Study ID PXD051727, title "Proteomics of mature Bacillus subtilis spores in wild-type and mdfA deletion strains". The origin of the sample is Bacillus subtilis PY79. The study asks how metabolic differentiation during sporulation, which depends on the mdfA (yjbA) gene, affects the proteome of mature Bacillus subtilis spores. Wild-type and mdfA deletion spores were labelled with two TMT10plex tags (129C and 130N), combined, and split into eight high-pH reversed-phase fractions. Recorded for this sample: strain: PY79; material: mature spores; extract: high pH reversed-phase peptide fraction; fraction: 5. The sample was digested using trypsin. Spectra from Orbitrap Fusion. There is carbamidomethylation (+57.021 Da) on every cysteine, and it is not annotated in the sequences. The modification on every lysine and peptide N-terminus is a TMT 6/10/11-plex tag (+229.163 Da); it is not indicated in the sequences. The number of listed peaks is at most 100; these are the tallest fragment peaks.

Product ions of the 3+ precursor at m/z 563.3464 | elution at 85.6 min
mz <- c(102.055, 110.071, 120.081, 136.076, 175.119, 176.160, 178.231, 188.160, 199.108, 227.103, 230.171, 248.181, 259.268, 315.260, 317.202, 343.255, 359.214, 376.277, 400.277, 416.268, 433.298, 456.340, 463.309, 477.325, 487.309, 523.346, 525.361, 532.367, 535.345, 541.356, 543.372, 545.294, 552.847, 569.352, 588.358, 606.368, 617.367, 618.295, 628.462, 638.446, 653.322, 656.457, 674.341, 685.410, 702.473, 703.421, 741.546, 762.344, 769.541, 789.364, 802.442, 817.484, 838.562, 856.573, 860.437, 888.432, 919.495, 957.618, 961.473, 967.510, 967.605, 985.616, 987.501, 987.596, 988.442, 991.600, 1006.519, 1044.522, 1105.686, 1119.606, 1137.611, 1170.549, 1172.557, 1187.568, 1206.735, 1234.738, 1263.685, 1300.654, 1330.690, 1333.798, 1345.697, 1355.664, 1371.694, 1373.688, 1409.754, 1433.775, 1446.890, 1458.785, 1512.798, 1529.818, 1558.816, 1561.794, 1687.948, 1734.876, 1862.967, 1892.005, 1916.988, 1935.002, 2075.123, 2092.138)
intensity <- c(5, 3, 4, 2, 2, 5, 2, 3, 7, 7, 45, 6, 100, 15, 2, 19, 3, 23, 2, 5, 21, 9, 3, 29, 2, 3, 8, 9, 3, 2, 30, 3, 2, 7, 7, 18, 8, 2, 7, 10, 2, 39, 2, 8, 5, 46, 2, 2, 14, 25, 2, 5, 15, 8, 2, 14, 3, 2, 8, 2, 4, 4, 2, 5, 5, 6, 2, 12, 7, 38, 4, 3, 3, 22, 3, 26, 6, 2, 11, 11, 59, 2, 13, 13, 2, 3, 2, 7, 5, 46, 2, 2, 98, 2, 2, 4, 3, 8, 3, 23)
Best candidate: LLSLISEPETK
Match probability: 99%
Competing matches: none found
Modifications: only the fixed ones; Calculated mass: 1687.0173 Da; Explained intensity: 33%; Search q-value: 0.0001; Protein's organism: Bacillus subtilis; Residues whose order the peaks leave open: none
Annotation: {"376.28": "y1", "477.33": "y2", "606.37": "y3", "703.42": "y4", "919.50": "y6", "343.26": "b1", "456.34": "b2", "543.37": "b3", "656.46": "b4", "769.54": "b5", "856.57": "b6", "985.62": "b7", "588.36": "y3-H2O", "685.41": "y4-H2O", "525.36": "b3-H2O", "638.45": "b4-H2O", "838.56": "b6-H2O", "967.61": "b7-H2O", "315.26": "a1", "628.46": "a4", "741.55": "a5", "957.62": "a7", "102.06": "imm E", "230.17": "intact tag"}